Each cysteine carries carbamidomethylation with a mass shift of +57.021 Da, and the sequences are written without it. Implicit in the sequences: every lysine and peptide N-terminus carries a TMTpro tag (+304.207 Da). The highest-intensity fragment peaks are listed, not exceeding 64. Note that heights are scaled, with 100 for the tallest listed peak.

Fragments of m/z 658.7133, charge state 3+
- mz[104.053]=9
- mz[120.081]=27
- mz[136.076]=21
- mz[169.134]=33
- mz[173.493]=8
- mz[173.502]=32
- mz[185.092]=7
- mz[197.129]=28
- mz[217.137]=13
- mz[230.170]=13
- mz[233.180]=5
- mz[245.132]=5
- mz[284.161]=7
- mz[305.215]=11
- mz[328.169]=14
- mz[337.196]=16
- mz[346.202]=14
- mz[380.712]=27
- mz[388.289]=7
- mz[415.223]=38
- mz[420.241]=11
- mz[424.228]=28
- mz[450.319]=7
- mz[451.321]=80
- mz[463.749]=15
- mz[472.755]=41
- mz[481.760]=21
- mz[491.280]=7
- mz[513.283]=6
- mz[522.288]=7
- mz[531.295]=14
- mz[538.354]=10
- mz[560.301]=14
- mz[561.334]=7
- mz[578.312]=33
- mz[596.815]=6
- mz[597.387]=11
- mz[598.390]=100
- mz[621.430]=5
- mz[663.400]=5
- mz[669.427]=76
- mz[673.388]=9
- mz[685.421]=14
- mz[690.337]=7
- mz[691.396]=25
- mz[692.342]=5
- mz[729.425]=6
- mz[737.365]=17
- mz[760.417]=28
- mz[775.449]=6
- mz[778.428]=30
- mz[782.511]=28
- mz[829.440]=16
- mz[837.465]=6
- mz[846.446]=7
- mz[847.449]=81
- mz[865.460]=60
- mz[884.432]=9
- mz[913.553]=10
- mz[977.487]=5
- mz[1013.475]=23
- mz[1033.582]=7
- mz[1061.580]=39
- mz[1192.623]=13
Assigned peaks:
451.321 y1 +K
598.390 y2 +F
669.427 y3 +A
782.511 y4 +L
913.553 y5 +M
420.241 b1 +D
491.280 b2 +A
578.312 b3 +S
691.396 b4 +L
778.428 b5 +S
865.460 b6 +S
1061.580 b8 +PV
1192.623 b9 +M
560.301 b3-H2O
673.388 b4-H2O
760.417 b5-H2O
847.449 b6-H2O
663.400 a4
837.465 a6
1033.582 a8
169.134 int PV-CO
185.092 int SP
197.129 int PV
217.137 int ML-CO
245.132 int ML
284.161 int SPV
328.169 int PVM
104.053 imm M
120.081 imm F
305.215 whole tag
Best match: DASLSSPVMLAFK - 99%
Modifications: only the fixed ones; Chemical formula: C77[13C]14H150N16[15N]4O25S; Monoisotopic mass: 1973.1153 Da; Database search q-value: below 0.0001; Source protein: Translin-associated protein X (Tsnax, Q9QZE7); Organism: Mus musculus; Order not fixed by the main ion series: P7-V8

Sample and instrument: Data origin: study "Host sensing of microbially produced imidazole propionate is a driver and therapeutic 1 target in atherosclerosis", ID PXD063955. The sample was prepared from Mus musculus. enzyme=trypsin. The instrument in this experiment was Orbitrap Fusion; ions were fragmented by HCD.